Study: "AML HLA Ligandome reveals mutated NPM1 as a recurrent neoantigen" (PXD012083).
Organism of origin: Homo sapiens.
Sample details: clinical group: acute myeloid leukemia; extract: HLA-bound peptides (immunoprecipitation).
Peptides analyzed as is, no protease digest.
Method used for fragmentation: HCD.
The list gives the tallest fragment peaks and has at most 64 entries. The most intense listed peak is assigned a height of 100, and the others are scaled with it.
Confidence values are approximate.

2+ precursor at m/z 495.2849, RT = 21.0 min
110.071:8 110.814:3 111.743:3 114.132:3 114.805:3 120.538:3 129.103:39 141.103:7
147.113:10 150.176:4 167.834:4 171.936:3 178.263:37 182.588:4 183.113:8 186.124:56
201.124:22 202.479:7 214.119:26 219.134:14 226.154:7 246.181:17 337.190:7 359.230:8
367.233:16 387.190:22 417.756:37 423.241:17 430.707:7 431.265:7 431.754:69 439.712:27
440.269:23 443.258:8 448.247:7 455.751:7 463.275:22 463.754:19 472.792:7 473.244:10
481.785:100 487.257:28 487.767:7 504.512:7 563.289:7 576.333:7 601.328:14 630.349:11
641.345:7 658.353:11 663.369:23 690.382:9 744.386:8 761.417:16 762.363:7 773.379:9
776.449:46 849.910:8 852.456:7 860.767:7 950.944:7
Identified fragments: 147.113 [y1], 246.181 [y2], 448.247 [y4], 576.333 [y5], 663.369 [y6], 776.449 [y7], 214.119 [b2], 744.386 [b7], 129.103 [y1-H2O], 186.124 [a2]
What it could be: {"NVISKSDVK": "99%"}
Mods: none
Formula: C42H76N12O15
Monoisotopic mass: 988.5553 Da
Mass error: -0.1 ppm
Explained intensity: 25%
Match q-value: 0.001
Residues whose order the peaks leave open: N1-V2, S6-D7